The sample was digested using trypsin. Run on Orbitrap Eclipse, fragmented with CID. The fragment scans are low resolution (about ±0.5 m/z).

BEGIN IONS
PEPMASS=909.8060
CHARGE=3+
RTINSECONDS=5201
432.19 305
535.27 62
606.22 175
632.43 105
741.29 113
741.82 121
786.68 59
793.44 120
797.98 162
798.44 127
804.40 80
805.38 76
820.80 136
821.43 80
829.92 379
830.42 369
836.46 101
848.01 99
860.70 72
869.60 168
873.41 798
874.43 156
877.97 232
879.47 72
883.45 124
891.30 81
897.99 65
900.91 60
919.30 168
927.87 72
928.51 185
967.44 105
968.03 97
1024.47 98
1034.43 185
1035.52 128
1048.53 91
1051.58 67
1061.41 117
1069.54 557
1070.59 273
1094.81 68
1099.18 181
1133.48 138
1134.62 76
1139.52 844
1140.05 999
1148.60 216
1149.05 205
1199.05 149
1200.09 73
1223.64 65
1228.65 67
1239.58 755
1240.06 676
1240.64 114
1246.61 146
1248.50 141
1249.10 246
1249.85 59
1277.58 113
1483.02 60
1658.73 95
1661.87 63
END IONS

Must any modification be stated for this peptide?
Yes, the peptide carries a TMTpro tag on the N-terminus.

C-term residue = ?
Arginine, R.

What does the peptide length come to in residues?
Residue count: 24.

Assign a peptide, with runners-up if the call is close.
[TMTpro]-DDAPGIPVPTDVLVDDGDTVTVGR, 99%

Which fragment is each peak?
432.19 → y4
535.27 → b2
606.22 → b3
632.43 → y6
741.82 → b12^2+
797.98 → b13^2+
804.40 → y8
829.92 → y16^2+
873.41 → b6
874.43 → b6 M+1
879.47 → y17^2+
919.30 → y9
927.87 → y18^2+
1034.43 → y10
1035.52 → y10 M+1
1048.53 → b18^2+
1051.58 → b8-H2O
1061.41 → y21^2+
1069.54 → b8
1070.59 → b8 M+1
1099.18 → b19^2+
1133.48 → y11
1134.62 → y11 M+1
1140.05 → b20-H2O^2+
1149.05 → b20^2+
1199.05 → b21^2+
1228.65 → y12-H2O
1239.58 → b22-H2O^2+
1246.61 → y12
1249.10 → b22^2+
1277.58 → b23^2+
1658.73 → y16

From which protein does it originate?
Metallo-beta-lactamase superfamily protein (KY5_1890, A0A291Q5U4), residues 99 to 122.

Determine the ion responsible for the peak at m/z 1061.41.
m/z 1061.41 is y21^2+: the last 21 residues (PGIPVPTDVLVDDGDTVTVGR), charge 2+.

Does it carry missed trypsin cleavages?
Missed cleavages: none.

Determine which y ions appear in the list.
y4, y6, y8, y9, y10, y11, y12, y16, y17, y18 and y21.